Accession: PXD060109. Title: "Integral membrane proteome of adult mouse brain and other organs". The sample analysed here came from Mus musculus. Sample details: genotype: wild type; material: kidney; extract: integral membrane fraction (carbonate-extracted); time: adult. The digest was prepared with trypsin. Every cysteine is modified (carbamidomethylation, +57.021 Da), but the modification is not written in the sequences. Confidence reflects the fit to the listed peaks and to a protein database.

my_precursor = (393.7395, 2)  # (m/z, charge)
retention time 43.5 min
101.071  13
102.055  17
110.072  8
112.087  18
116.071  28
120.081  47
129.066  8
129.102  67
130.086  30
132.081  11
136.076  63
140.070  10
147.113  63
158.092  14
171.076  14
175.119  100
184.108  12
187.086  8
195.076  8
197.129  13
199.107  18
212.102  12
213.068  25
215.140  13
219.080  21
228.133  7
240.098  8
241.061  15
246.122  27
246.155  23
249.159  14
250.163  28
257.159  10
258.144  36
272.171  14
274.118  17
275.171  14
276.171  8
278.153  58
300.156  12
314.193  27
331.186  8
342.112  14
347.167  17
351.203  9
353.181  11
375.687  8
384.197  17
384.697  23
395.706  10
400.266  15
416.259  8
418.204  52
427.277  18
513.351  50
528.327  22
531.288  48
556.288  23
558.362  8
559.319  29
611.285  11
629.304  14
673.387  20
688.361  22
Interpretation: IDALVQK, highly likely
Modifications: none | Theoretical neutral mass: 785.4647 Da | Precursor error: -0.3 ppm | Intensity explained: 19% | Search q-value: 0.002 | Organism: Mus musculus | Measured neutral mass: 785.464 Da
Peak assignments:
Imm-Q: 101.071
y1-H2O: 129.102
y1-NH3: 130.086
y1: 147.113
y2-H2O: 257.159
y2-NH3: 258.144
y2: 275.171
b3: 300.156
y5: 558.362
y6: 673.387